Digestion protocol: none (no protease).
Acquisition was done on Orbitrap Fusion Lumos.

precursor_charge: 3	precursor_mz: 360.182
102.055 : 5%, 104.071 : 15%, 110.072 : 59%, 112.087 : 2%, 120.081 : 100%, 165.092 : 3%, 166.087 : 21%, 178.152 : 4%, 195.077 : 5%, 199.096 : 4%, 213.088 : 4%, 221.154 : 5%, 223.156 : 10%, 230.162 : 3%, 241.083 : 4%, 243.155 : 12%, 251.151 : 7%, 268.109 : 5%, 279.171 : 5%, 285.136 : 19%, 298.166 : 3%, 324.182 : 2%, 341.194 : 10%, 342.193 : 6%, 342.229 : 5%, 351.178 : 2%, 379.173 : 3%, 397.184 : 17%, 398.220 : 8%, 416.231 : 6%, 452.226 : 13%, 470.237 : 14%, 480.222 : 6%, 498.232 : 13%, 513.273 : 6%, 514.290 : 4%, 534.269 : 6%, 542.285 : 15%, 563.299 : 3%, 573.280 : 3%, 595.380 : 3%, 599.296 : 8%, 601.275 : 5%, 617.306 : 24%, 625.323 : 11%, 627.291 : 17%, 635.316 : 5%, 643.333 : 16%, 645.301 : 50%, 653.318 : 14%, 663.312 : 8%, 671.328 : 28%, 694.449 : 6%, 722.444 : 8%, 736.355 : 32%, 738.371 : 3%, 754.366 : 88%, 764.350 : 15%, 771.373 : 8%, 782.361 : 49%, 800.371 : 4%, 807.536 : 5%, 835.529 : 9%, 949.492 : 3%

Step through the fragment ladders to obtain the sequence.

Given a precursor m/z of 360.182 and a charge of 3+, the neutral mass equals 1077.524 Da.

From the C-terminus, the y series, with water plus one proton (19.018) as its origin:
y1 166.087: +147.069 = F
y2 279.171: +113.084 = L/I
y3 416.231: +137.060 = H
y4 563.299: +147.068 = F
y 949.492: +386.193 = a gap (residues unknown)
Gap between the last y ion and the whole peptide (MH+): 129.04 = E

b series from the N-terminal end, starting value H+ (1.007):
b 663.312: +662.305 = a gap (residues unknown)
b 800.371: +137.059 = H
Between the last b ion and the whole peptide (MH+ - H2O): 260.15 = a mass that would fit F + L/I

Partial sequence: E[386.193]FHLF. Any L could be I.

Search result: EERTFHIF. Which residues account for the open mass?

386.193: ERT, 386.191 by calculation
Its calculated mass is 1077.524 Da, and the precursor gives 1077.524.

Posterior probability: 0.99
Interpreted peaks:
166.087 y1
279.171 y2
416.231 y3
563.299 y4
949.492 y7
663.312 b5
800.371 b6
398.220 y3-18
241.083 b2-18
397.184 b3-18
199.096 b3-18(2+)
498.232 b4-18
645.301 b5-18
782.361 b6-18
102.055 a1
635.316 a5
223.156 HI-28 internal
251.151 HI internal
285.136 FH internal
534.269 ERTF internal
542.285 RTFH internal
110.072 H immonium
112.087 R-17 immonium
120.081 F immonium